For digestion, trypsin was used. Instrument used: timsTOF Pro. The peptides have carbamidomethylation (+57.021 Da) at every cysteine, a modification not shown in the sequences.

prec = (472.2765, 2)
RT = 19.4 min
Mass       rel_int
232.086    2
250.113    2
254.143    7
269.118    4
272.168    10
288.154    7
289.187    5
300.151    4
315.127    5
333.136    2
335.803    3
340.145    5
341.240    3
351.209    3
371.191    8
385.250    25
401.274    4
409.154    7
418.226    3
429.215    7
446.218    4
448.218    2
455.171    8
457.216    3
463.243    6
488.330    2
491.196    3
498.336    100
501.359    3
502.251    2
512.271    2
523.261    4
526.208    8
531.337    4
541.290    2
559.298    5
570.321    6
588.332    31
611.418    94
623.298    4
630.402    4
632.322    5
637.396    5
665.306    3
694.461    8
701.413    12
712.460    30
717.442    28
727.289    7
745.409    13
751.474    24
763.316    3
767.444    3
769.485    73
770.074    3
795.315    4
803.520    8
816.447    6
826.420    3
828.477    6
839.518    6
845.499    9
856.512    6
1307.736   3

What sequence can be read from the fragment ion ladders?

Precursor m/z 472.2765 at 2+ works out to 942.538 Da neutral mass.

y ions: C-terminus first, starting mass water plus a proton (19.018):
y2 272.168: +253.150 = a gap that fits P + R (order open)
y3 385.250: +113.082 = L/I
y4 498.336: +113.086 = L/I
y5 611.418: +113.082 = L/I
y6 712.460: +101.042 = T
y7 769.485: +57.025 = G
y8 856.512: +87.027 = S
Intact peptide (MH+) less the final y ion: 87.03 = S

b series, read from the N-terminus, beginning at a proton (1.007):
b 232.086: +231.079 = a gap that fits A + C(+57.02) (order open)
b 333.136: +101.050 = T
b 446.218: +113.082 = L/I
b 559.298: +113.080 = L/I
Last b ion to MH+ minus water: 366.24 = a stretch that the mass alone does not identify

Result: SSGTLLL{253.150}, incomplete where a mass is shown. Leu and Ile weigh the same, so both are written L.

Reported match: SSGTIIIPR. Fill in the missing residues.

253.150 = PR (calculated 253.154)
Whole peptide: calculated 942.550 Da, measured 942.538.

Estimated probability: 0.99
Labelled peaks:
b3 232.086
y2 272.168
b4-H2O 315.127
b4 333.136
y3 385.250
a5 418.226
b5 446.218
y4 498.336
b6-H2O 541.290
b6 559.298
y5 611.418
y6 712.460
y7-H2O 751.474
y7 769.485
y8 856.512